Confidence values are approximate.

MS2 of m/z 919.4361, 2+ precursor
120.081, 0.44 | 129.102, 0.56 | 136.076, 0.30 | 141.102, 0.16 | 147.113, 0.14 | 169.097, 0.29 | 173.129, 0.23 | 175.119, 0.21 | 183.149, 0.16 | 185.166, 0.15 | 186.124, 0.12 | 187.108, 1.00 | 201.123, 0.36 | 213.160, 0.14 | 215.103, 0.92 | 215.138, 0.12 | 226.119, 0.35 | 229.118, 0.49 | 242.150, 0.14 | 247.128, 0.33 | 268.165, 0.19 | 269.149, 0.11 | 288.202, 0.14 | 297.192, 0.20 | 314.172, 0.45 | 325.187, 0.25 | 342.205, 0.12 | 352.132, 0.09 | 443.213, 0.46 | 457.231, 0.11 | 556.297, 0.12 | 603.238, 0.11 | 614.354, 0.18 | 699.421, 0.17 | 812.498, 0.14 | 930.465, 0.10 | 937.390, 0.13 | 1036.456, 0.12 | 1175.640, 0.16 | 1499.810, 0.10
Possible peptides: {"DVVELTDDTFDKNVLD": 0.65}
Neutral mass: 1836.858 Da
Peak identities: 120.081 immonium F | 185.166 VL-CO internal | 187.108 a2 | 213.160 VL internal | 215.103 b2 | 215.138 LT internal | 229.118 y2-H2O | 247.128 y2 | 314.172 b3 | 342.205 VEL internal | 443.213 b4 | 556.297 b5

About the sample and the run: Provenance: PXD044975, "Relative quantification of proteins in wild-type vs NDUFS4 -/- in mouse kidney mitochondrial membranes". The sample derives from Mus musculus. Recorded for this sample: material: kidney mitochondrial membranes; genotype: wild type; health: healthy; time: age 4-5 weeks. Proteins were subjected to digestion with trypsin. Note that the data were acquired on Q Exactive HF with HCD fragmentation.